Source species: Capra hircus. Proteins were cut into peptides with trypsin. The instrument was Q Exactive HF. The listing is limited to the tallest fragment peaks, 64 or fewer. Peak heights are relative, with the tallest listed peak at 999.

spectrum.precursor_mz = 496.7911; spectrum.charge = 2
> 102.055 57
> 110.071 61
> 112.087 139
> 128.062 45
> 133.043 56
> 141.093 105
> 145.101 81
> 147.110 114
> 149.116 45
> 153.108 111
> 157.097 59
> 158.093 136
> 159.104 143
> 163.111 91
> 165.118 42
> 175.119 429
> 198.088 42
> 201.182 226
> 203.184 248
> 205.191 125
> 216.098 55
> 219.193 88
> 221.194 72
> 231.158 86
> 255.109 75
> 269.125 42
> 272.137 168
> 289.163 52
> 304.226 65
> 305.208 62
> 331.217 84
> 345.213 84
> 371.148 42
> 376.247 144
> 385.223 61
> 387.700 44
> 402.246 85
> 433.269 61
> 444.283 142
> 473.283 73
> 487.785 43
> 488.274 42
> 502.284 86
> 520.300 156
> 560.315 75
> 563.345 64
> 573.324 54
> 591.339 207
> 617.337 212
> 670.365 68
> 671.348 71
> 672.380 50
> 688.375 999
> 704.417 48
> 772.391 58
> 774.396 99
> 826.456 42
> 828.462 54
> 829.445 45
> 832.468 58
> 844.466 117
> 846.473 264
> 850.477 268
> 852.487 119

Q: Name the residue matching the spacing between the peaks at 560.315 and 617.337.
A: Peak-to-peak difference 57.022; matches glycine (G), residue mass 57.021.

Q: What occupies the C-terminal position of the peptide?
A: Arginine, written R.

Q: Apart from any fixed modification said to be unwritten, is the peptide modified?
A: Yes, this peptide carries an iTRAQ 8-plex tag on the N-terminus.

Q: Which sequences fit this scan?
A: [iTRAQ8plex]-AGSALNR
Assignment confidence: 99%
Next best: nothing close

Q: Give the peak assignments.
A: 175.119 -> y1; 289.163 -> y2; 402.246 -> y3; 473.283 -> y4; 560.315 -> y5; 617.337 -> y6; 376.247 -> b1; 433.269 -> b2; 520.300 -> b3; 591.339 -> b4; 704.417 -> b5; 158.093 -> y1-NH3; 272.137 -> y2-NH3; 385.223 -> y3-NH3; 502.284 -> b3-H2O; 573.324 -> b4-H2O; 563.345 -> a4; 487.785 -> precursor-H2O(2+); 488.274 -> precursor-NH3(2+); 198.088 -> internal-GSA-H2O; 216.098 -> internal-GSA; 112.087 -> immonium R-NH3